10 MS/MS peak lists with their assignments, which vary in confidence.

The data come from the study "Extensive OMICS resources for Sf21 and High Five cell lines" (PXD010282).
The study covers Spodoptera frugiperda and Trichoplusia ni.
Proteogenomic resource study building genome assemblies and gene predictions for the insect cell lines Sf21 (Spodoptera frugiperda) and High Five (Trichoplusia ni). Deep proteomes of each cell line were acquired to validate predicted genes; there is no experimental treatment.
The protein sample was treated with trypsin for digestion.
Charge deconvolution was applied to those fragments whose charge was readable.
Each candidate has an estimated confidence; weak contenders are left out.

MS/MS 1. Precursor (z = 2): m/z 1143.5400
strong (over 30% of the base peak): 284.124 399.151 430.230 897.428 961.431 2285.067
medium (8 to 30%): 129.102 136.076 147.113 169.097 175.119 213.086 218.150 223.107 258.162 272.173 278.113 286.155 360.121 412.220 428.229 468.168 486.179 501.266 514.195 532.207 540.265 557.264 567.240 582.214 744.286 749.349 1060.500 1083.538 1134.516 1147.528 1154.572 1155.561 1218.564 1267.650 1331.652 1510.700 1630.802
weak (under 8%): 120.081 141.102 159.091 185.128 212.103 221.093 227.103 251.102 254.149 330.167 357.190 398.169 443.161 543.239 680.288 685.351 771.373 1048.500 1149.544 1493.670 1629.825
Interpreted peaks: none made
Possible identities: unassigned

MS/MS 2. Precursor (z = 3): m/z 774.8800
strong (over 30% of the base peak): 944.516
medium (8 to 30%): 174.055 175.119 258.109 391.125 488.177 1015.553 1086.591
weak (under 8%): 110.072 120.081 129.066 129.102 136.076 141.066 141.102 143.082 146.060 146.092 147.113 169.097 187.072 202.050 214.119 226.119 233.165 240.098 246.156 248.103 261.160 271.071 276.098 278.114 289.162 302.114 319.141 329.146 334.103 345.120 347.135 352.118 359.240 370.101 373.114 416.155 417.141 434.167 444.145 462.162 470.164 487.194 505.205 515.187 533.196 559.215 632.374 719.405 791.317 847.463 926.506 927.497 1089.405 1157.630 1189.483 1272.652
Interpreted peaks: none made
Possible identities: unknown

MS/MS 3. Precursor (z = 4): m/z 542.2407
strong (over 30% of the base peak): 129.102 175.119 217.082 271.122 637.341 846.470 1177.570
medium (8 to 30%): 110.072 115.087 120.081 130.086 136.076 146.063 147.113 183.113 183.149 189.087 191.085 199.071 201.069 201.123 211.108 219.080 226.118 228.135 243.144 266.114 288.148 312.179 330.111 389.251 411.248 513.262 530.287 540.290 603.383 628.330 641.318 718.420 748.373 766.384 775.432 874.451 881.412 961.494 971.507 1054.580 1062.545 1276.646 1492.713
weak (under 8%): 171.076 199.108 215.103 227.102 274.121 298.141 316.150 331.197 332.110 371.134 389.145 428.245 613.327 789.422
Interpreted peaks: none made
Possible identities: no confident match

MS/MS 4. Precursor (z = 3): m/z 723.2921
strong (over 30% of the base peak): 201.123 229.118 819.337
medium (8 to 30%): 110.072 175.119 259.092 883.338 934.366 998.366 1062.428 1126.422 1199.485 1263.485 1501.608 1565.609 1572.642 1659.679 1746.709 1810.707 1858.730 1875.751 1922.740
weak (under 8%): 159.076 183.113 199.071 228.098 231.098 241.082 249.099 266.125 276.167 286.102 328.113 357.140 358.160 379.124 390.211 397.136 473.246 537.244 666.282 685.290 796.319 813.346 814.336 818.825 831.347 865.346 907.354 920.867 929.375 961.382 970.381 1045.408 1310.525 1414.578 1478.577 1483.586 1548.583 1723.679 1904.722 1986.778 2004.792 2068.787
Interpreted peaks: none made
Possible identities: no reliable match

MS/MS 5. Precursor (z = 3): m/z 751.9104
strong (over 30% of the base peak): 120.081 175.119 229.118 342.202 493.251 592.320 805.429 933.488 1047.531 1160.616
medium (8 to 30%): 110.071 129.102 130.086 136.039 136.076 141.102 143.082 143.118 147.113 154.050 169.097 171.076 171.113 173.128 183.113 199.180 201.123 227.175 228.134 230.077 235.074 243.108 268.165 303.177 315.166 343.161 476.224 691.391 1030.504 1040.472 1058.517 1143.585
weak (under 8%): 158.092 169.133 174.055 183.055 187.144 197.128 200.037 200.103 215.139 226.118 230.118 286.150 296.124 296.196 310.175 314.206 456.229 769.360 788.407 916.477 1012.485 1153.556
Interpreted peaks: none made
Possible identities: none found

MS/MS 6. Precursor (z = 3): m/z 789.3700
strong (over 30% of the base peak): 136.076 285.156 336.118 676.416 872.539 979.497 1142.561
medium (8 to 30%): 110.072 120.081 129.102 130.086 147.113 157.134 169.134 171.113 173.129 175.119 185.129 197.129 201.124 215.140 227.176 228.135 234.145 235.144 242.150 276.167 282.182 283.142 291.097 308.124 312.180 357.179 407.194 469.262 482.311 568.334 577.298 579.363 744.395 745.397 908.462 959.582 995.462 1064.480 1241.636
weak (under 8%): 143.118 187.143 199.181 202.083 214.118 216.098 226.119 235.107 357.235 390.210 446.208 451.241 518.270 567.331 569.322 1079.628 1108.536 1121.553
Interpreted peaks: none made
Possible identities: none found

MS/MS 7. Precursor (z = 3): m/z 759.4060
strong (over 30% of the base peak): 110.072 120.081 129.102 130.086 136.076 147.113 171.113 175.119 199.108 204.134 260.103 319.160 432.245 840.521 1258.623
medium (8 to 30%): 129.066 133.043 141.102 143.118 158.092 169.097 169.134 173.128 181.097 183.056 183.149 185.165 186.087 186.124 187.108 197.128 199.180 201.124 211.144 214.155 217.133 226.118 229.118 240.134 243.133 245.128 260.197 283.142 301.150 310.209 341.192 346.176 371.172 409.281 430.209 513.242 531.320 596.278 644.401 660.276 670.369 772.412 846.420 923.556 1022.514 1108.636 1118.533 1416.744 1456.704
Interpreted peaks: none made
Possible identities: no peptide assigned

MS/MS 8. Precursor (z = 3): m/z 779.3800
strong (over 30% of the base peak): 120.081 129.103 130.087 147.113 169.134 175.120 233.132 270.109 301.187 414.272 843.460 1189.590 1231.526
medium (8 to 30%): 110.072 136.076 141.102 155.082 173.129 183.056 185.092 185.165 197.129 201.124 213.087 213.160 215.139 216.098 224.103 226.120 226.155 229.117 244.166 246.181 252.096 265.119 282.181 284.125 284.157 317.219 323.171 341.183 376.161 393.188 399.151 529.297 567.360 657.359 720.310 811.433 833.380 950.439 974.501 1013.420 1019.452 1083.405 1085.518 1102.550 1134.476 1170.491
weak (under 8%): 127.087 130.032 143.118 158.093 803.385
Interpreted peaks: none made
Possible identities: unidentified

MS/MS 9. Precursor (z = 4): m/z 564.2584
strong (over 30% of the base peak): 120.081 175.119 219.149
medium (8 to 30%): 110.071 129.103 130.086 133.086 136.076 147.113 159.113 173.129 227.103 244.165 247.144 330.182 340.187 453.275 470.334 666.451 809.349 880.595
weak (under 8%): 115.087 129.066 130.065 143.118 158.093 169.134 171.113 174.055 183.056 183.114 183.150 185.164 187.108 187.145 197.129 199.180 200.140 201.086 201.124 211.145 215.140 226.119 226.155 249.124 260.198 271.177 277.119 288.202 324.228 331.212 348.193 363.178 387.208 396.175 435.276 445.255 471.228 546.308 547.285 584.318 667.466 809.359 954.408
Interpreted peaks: none made
Possible identities: no peptide assigned

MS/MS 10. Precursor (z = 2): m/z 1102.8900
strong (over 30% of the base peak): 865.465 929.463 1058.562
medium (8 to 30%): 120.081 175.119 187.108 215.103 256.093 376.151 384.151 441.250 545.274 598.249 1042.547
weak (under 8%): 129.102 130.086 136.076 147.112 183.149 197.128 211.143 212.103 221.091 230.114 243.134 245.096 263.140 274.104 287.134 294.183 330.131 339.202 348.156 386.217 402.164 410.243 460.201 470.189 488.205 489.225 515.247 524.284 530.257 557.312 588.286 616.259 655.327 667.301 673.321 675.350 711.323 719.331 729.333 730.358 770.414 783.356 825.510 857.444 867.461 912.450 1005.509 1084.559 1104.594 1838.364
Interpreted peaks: none made
Possible identities: unknown